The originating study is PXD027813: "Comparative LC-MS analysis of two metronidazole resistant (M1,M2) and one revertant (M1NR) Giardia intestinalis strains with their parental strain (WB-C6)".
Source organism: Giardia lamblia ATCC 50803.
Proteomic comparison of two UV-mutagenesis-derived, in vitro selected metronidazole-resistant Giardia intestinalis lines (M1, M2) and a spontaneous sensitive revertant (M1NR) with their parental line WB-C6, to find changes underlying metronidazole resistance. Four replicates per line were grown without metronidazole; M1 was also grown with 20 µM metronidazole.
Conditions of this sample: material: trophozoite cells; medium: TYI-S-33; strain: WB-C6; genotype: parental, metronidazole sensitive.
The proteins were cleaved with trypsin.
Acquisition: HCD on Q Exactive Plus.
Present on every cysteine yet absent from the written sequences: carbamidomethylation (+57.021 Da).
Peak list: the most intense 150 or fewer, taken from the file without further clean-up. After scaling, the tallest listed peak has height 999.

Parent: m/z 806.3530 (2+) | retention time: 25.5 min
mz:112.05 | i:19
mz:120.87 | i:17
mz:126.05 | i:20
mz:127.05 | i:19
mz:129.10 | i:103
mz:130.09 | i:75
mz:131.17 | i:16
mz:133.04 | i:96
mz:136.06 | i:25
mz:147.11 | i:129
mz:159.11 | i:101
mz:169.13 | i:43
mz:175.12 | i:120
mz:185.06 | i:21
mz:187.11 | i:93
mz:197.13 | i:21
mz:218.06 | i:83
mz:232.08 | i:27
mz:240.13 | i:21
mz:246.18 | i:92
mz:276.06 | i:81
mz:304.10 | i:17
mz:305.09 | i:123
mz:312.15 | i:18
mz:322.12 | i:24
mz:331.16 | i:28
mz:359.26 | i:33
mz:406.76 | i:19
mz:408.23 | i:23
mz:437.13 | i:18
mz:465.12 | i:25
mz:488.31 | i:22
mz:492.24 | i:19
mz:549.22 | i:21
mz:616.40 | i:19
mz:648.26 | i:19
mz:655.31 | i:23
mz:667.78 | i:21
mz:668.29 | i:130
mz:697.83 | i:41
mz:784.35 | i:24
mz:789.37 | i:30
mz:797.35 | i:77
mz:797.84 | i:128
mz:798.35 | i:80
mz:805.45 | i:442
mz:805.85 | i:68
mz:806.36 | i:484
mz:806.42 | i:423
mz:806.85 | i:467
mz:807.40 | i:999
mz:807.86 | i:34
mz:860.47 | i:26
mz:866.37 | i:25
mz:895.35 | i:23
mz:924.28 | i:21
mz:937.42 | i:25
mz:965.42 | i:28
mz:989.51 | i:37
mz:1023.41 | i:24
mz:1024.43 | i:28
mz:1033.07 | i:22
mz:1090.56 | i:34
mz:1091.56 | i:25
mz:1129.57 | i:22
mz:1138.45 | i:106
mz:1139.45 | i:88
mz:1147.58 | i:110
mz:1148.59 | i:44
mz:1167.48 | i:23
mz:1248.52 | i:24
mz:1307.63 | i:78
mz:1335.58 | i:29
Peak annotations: y1 +K at 147.11 | y2 +V at 246.18 | y3 +L at 359.26 | y4 +E at 488.31 | y5 +K at 616.40 | y7 +DE at 860.47 | y8 +E at 989.51 | y9 +T at 1090.56 | y10 +G at 1147.58 | y12++ +SC at 697.83 | b2 +CG at 218.06 | b3 +S at 305.09 | b4 +C at 465.12 | y1-H2O at 129.10 | y1-NH3 at 130.09 | y10-H2O at 1129.57 | a1 at 133.04 | a4 at 437.13 | prec-H2O++ at 797.35 | prec-NH3++ at 797.84 | prec-NH3++ iso1 at 798.35 | y9 iso1 at 1091.56 | y10 iso1 at 1148.59
Rank 1: CGSCGTEDEKELVK
Confidence: 99%
Modifications: only the fixed ones | Elemental formula: C63H106N18O27S2 | Explained intensity: 24% | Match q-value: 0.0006 | Species: Giardia intestinalis | Neutral mass: 1610.691 Da | Peptide ends: one end was not made by the enzyme